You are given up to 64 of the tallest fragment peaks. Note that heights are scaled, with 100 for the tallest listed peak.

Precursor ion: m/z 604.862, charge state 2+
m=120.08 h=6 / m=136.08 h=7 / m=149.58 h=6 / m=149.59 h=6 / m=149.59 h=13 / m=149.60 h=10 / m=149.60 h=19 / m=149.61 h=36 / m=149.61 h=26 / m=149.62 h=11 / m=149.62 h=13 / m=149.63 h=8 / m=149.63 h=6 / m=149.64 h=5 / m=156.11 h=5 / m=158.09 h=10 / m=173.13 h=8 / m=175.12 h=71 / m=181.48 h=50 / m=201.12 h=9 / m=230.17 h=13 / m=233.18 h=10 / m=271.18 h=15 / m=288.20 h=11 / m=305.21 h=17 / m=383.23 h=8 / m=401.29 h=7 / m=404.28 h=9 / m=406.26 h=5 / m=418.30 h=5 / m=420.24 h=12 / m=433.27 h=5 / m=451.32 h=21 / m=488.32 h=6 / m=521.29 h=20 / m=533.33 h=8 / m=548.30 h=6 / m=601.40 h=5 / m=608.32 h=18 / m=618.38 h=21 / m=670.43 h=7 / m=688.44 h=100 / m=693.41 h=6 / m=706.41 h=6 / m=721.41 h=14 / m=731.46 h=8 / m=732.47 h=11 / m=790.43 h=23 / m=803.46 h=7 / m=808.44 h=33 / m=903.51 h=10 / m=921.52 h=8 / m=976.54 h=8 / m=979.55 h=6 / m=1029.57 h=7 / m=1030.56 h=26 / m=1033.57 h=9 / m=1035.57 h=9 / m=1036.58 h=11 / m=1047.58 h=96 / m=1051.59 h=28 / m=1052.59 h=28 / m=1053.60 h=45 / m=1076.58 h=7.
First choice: (tmtpro)-TSDSLLLR 50%; alternatively (tmtpro)-TDSSLLLR 30%; alternatively (tmtpro)-TSDLSLLR 10%
Peak assignments, assuming the first: 175.12 = y1, 808.44 = b5, 790.43 = b5-H2O, 608.32 = b3, 305.21 = cleaved tag, 271.18 = y2-NH3, 288.20 = y2, 903.51 = b6-H2O, 158.09 = y1-NH3, 921.52 = b6, 401.29 = y3, 803.46 = y7, 406.26 = b1, 601.40 = y5

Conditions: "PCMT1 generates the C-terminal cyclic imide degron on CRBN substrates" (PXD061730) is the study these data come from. Species in the dataset: Homo sapiens and Mus musculus. Sample details: run type: fraction series; material: hippocampus; tmt channels: wild type and Crbn knockout mice (4 each); fraction: 10. Digestion protease: trypsin. Acquisition: HCD on Orbitrap Eclipse.